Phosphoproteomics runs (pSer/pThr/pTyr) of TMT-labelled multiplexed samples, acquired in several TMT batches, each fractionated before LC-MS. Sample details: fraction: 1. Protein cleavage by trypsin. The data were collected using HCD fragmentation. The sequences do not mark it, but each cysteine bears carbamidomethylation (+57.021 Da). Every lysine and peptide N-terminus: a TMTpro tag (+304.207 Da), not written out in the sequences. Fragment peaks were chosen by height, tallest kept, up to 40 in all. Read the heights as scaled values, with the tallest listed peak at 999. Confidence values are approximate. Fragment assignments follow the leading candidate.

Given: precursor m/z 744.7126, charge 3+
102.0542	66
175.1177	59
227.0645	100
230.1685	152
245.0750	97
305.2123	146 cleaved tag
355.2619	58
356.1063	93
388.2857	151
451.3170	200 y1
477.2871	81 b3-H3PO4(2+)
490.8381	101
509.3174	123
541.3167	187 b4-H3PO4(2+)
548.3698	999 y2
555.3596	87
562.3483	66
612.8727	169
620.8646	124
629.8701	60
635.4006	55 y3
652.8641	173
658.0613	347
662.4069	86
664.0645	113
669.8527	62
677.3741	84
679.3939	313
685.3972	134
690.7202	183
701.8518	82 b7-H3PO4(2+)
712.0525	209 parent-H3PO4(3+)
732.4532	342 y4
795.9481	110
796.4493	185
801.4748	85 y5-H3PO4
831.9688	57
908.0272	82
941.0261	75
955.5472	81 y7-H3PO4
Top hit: KM(ox)S(ph)QPGS(ph)PSPK (very strong, 98%)
PTMs: oxidation on M2, phosphorylation on S3 and phosphorylation on S7
Calculated mass: 2231.1244 Da
Share of listed intensity explained: 41%
Bonds covered: 4 of 10
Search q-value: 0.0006
Order taken from the database: K1-S7